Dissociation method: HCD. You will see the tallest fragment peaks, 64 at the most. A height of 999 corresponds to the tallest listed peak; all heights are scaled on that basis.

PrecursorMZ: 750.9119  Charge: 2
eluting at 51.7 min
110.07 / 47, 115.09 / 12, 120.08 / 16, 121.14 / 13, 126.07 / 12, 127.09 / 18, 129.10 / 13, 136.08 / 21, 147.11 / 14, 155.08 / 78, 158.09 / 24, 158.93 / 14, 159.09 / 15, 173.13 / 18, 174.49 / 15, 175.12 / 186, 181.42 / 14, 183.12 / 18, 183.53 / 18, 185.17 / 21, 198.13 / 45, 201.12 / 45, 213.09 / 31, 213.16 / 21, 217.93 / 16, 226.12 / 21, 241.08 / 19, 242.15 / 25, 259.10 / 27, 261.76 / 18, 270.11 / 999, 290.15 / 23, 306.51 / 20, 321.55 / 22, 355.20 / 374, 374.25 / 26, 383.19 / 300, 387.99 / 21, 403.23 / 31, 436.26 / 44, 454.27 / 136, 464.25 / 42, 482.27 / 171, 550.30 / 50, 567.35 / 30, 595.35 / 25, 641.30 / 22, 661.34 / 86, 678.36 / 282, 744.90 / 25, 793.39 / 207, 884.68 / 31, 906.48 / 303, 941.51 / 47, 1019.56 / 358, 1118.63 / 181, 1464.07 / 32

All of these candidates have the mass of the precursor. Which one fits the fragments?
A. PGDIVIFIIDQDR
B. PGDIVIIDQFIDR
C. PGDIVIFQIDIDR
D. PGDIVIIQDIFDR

Best fit: B
Count the b and y ions that match: 10 for A, 14 for B, 11 for C and 12 for D.

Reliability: 99%
Ions assigned: 120.08 F immonium, 127.09 a2, 155.08 b2, 158.09 y1-NH3, 175.12 y1, 185.17 internal IV-CO, 213.16 internal IV, 270.11 b3, 290.15 y2, 355.20 a4, 383.19 b4, 403.23 y3, 454.27 a5, 464.25 b5-H2O, 482.27 b5, 550.30 y4, 595.35 b6, 661.34 y5-NH3, 678.36 y5, 793.39 y6, 906.48 y7, 1019.56 y8, 1118.63 y9